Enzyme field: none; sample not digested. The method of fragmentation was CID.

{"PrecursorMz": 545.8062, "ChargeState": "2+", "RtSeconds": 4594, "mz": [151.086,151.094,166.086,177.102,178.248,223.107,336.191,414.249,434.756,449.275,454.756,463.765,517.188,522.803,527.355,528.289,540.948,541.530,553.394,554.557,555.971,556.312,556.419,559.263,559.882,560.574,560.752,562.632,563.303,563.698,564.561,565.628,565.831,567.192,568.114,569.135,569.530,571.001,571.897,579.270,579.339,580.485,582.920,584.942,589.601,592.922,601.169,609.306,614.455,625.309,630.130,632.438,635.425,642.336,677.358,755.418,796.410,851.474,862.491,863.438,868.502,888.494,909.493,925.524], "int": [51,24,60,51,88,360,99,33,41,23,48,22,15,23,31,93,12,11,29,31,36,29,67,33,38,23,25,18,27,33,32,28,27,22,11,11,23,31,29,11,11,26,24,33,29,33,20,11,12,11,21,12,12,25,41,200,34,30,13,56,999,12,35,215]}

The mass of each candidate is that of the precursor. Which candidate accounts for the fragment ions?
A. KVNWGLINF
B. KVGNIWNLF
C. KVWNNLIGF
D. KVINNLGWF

Answer: C

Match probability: 99%
Assigned peaks: [(868.502, "b7"), (223.107, "y2"), (925.524, "b8"), (755.418, "b6"), (336.191, "y3"), (528.289, "b4"), (166.086, "y1"), (863.438, "y7"), (454.756, "b8-NH3²⁺"), (677.358, "y6"), (434.756, "b7²⁺"), (414.249, "b3"), (851.474, "b7-NH3"), (642.336, "b5"), (449.275, "y4"), (625.309, "b5-NH3")]